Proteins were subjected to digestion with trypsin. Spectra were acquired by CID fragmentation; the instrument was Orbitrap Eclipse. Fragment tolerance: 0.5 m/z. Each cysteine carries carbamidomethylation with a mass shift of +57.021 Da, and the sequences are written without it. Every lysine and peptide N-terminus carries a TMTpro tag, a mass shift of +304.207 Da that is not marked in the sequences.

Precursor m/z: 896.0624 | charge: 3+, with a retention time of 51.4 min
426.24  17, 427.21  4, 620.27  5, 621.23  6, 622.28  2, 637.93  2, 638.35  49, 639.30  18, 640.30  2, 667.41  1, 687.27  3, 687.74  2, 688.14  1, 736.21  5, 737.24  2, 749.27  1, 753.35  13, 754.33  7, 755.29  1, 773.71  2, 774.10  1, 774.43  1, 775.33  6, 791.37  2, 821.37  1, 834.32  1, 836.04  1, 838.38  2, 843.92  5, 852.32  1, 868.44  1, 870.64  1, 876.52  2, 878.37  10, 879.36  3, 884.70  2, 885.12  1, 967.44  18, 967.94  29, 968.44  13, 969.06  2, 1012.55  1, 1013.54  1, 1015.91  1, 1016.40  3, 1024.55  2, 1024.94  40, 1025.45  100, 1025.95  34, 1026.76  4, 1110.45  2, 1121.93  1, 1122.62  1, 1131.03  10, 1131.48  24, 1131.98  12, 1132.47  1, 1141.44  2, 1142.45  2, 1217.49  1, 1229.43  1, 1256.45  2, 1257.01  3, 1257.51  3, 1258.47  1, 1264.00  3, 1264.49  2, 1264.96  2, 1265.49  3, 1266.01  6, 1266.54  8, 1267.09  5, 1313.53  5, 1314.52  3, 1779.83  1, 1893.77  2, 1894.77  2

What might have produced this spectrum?
#1 YAQSEEEGDRWYDDPDHNR (99%)

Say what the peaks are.
y3 at 426.24; y3 M+1 at 427.21; y5-H2O at 620.27; y5-NH3 at 621.23; y5-NH3 M+1 at 622.28; y5 at 638.35; y5 M+1 at 639.30; b3 at 667.41; y10^2 at 687.27; y6 at 753.35; b6 at 1012.55; b14^2 at 1024.94; b16^2 at 1131.48; y9 at 1217.49; b18^2 at 1257.01; b9 at 1313.53; b9 M+1 at 1314.52

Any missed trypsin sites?
1 missed, following R10.